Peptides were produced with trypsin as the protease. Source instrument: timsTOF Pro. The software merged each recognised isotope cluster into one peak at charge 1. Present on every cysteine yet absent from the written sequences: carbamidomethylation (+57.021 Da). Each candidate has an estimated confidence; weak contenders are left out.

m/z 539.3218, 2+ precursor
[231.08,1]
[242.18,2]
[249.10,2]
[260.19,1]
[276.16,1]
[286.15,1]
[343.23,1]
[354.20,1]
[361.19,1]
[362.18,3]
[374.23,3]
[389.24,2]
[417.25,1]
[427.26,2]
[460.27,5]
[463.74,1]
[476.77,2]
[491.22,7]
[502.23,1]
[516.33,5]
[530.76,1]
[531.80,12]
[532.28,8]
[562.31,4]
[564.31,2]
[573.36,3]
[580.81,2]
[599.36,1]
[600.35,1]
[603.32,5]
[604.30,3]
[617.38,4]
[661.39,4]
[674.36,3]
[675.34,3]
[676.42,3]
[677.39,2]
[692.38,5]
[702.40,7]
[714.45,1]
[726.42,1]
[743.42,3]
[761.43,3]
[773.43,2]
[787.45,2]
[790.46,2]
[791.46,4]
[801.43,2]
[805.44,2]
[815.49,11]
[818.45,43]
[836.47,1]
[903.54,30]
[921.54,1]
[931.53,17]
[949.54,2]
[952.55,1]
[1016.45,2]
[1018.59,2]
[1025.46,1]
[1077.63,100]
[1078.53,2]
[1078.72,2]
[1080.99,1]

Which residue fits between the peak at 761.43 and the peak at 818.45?
The distance between the peaks is 57.02, which fits the residue mass of glycine (G), 57.02.

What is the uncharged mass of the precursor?
1076.629 Da; that is (m/z − 1.00728) times 2.

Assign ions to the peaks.
374.23: y(4)
562.31: y(6) +TS
661.39: y(7) +V
921.54: y(9) +LF
516.33: b(4)
617.38: b(5) +T
761.43: b(7) +SG
818.45: b(8) +G
931.53: b(9) +L
903.54: y(9)-H2O
599.36: b(5)-H2O
600.35: b(5)-NH3
743.42: b(7)-H2O
801.43: b(8)-NH3
1077.63: parent

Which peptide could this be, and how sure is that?
RLFVTSGGLK, very high

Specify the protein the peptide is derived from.
Sperm-associated antigen 6 (Spag6, Q9JLI7), residues 448 to 457.